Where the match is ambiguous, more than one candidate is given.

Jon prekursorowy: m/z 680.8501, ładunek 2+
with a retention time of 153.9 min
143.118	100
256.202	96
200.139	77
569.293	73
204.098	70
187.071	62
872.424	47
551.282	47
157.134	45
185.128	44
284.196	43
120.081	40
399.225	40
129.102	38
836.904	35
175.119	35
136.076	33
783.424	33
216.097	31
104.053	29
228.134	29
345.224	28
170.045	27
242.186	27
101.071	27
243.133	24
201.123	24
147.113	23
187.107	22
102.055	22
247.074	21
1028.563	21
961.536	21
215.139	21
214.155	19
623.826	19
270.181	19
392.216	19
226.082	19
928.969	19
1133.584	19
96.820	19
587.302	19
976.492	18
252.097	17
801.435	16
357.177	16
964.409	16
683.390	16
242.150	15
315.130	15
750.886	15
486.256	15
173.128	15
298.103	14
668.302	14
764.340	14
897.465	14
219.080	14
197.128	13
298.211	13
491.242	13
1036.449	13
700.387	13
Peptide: [+57.0215]-LIDSTITNLENA, probability 75%
Neutral mass: 1359.686 Da
Peak annotations:
mz,ion
102.06,imm E
143.12,a1
187.07,y2-NH3
204.10,y2
256.20,a2
284.20,b2
315.13,y3-H2O
357.18,int NLE
399.23,b3
486.26,b4
569.29,b5-H2O
587.30,b5
700.39,b6
783.42,b7-H2O
801.44,b7
897.47,b8-H2O
1028.56,b9

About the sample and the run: Conditions of this sample: organism: Synechococcus; treatment: cyanophage infection. Protease used: trypsin. Spectra were recorded on Q Exactive using HCD fragmentation.